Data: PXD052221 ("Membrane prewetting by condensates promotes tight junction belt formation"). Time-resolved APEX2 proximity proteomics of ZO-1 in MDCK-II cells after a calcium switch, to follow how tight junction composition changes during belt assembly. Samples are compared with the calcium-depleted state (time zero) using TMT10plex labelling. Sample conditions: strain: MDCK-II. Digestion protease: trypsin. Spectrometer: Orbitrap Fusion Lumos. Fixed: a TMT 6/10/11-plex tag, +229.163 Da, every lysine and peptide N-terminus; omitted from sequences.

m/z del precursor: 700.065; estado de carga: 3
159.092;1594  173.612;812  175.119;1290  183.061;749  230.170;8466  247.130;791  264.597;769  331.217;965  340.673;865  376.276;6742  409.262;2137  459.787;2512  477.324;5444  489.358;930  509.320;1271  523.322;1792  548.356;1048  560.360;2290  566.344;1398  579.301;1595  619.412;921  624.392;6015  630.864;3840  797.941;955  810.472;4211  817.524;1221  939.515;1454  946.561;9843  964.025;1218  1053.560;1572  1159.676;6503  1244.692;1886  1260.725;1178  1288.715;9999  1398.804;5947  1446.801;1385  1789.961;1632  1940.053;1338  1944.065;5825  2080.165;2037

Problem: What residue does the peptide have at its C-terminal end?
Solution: Lysine, i.e. K.

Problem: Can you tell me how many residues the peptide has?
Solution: It has 11 residues.

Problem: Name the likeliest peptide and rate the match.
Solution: TKEEVNEWFTK
P(correct): 99%
Competing matches: none in contention

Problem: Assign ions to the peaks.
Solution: {"159.092": "imm W", "230.170": "intact tag", "331.217": "b1", "376.276": "y1", "409.262": "b3++", "477.324": "y2", "523.322": "b5++", "624.392": "y3", "810.472": "y4", "817.524": "b3", "939.515": "y5", "946.561": "b4", "1053.560": "y6", "1159.676": "b6", "1260.725": "a7", "1288.715": "b7"}